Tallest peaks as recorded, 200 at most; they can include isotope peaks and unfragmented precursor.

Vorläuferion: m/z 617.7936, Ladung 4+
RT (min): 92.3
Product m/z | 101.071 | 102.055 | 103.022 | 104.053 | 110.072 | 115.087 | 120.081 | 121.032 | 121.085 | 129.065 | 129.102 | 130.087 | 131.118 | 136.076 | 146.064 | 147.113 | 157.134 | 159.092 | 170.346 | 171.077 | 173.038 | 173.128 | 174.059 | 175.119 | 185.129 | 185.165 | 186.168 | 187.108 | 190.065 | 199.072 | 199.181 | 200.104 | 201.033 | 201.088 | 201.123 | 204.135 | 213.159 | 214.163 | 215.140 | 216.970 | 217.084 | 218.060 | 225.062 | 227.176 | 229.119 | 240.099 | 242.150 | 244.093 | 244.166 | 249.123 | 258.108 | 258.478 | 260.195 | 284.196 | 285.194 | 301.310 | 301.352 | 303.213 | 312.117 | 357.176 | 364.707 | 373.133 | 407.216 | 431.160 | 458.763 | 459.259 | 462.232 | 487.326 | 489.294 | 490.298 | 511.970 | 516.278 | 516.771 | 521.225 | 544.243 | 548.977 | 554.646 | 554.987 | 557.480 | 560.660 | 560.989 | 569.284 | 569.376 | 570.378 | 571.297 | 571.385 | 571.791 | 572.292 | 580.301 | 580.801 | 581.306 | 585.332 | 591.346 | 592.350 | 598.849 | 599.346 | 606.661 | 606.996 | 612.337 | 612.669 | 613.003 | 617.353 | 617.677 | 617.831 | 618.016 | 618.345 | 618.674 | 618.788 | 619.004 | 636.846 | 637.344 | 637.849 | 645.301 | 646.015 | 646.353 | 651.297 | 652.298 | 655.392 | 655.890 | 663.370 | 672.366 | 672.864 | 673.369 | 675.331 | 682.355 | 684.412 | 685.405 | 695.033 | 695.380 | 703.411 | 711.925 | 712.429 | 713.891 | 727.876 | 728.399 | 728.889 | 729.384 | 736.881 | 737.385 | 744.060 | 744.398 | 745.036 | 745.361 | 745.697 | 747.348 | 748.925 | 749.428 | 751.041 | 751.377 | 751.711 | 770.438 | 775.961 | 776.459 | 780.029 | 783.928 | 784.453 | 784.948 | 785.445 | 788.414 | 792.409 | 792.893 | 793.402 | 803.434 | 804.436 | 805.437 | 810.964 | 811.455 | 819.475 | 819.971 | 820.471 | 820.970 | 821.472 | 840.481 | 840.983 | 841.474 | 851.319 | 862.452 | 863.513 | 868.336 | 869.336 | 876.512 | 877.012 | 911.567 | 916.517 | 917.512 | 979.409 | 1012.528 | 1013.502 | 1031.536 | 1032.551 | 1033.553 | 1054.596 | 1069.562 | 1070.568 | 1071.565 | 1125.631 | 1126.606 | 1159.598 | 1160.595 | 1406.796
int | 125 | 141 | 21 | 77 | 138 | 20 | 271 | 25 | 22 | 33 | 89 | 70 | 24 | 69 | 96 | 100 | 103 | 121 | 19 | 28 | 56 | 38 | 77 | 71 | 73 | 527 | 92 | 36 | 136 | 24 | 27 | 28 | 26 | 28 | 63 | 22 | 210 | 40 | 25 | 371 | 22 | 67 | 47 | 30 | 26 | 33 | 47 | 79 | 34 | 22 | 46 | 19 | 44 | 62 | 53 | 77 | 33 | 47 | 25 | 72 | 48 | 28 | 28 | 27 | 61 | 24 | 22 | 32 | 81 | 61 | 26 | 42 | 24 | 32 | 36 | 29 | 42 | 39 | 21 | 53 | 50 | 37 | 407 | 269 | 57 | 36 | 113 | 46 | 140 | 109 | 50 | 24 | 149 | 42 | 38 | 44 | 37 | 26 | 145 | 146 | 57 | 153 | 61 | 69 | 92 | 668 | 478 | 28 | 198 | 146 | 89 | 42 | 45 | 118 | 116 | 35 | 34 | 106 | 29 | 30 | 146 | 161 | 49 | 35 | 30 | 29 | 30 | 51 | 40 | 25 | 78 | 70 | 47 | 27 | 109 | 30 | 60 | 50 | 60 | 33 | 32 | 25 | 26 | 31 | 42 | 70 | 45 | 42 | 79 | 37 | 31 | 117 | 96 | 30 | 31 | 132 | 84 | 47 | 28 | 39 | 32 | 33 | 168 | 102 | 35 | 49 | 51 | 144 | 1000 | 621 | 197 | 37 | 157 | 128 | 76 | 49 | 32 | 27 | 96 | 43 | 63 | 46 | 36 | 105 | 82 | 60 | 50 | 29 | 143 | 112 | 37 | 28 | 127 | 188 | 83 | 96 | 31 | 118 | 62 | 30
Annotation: 147.113 y1 +K, 303.213 y2 +R, 489.294 y3 +W, 803.434 y5 +WQ, 916.517 y6 +L, 458.763 y6++, 1031.536 y7 +D, 516.278 y7++, 1159.598 y8 +Q, 580.301 y8++, 636.846 y9++ +I, 672.366 y10++ +A, 736.881 y11++ +E, 751.041 y17+++, 218.060 b2 +NC, 521.225 b4 +FR, 868.336 b7 +MTD, 129.102 y1-H2O, 130.087 y1-NH3, 599.346 y4-H2O, 571.297 y8-H2O++, 571.791 y8-NH3++, 663.370 y10-H2O++, 727.876 y11-H2O++, 792.409 y12-NH3++, 201.033 b2-NH3, 851.319 b7-NH3, 190.065 a2, 357.176 int(IQD), 373.133 int(DQE), 101.071 immonium Q, 102.055 immonium E, 104.053 immonium M, 120.081 immonium F, 159.092 immonium W, 121.085 immonium F isotope, 572.292 y8-NH3++ isotope, 580.801 y8++ isotope, 581.306 y8++ 2nd isotope, 637.344 y9++ isotope, 637.849 y9++ 2nd isotope, 672.864 y10++ isotope, 673.369 y10++ 2nd isotope, 737.385 y11++ isotope, 751.377 y17+++ isotope, 751.711 y17+++ 2nd isotope, 804.436 y5 isotope, 805.437 y5 2nd isotope, 869.336 b7 isotope, 917.512 y6 isotope, 1160.595 y8 isotope
Sequences that fit:
1. NCFRMTDQEAIQDLWQWRK	99%
Mods: none | Chemical formula: C108H162N32O31S2 | Monoisotopic mass: 2467.1525 Da | Precursor mass error: -2.9 ppm | Matched intensity: 25% | Backbone bonds with an ion: 13 of 18 | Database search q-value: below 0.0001 | Protein: Nucleophosmin (Npm1, Q61937) | Residues: 272-290 | Protein's organism: Mus musculus

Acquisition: The sample comes from Mus musculus. Sample details: strain: C57BL/10J; extract: SDS lysate, MED FASP LysC and trypsin digest. Cleaved with trypsin. Setup: Q Exactive HF, HCD.